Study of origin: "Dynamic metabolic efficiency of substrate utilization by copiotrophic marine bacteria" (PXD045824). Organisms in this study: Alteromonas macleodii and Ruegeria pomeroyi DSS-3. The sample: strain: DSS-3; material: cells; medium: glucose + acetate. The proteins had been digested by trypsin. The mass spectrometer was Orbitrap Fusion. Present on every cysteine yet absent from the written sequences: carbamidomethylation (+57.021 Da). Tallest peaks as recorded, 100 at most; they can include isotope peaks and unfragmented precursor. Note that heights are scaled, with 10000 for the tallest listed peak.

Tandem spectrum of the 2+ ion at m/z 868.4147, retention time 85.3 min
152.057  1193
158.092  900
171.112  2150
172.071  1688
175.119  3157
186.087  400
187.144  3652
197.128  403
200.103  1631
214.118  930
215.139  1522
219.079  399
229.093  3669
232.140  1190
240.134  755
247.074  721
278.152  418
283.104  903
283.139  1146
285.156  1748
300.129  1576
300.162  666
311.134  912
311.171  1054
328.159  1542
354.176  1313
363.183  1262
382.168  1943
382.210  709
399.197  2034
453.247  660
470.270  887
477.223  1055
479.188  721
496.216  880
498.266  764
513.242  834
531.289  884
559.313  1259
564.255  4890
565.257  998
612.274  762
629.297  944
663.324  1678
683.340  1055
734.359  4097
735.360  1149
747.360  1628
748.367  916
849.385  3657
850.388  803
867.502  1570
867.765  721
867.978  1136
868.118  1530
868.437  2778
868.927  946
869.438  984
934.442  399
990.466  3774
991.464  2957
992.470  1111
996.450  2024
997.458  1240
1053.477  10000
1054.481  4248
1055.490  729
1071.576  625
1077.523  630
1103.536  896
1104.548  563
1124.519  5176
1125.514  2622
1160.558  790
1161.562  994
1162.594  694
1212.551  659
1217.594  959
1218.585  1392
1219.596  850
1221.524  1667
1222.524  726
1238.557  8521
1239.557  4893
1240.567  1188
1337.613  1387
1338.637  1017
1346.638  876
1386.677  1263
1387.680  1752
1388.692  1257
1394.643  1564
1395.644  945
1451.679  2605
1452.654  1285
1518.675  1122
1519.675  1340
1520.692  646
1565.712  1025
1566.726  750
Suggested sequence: AVNGGVNAGFDAVSNMGR, firm
Chemical formula: C71H114N24O25S
Precursor mass error: +2.3 ppm
Intensity explained: 59%
Bonds covered: 16 of 17
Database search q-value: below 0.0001
From protein: Uncharacterized protein (SPO2499, Q5LQJ1)
Protein positions: 18-35
Species: Ruegeria pomeroyi
Fragment assignments:
y1-NH3 158.092
b2 171.112
internal NG 172.071
y1 175.119
internal NA 186.087
internal VN 214.118
internal NGG 229.093
y2 232.140
b3 285.156
internal VNGG 328.159
y3 363.183
b5-NH3 382.168
b5 399.197
a6 470.270
y4 477.223
b6 498.266
y5 564.255
y5 13C 565.257
y6 663.324
b8 683.340
y7 734.359
y7 13C 735.360
y8 849.385
y8 13C 850.388
y9 996.450
y9 13C 997.458
y10 1053.477
y10 13C 1054.481
y10 13C2 1055.490
y11 1124.519
y11 13C 1125.514
y12-NH3 1221.524
y12-NH3 13C 1222.524
y12 1238.557
y12 13C 1239.557
y12 13C2 1240.567
y13 1337.613
y14 1394.643
y14 13C 1395.644
y15 1451.679
y16 1565.712
y16 13C 1566.726
Probably mixed in: TLGDEGGIGWTDEQVR/2 at m/z 866.91, with b2 215.139, y4 531.289, y6 747.360, y8 990.466, y11 1217.594, y12 1346.638, y14 1518.675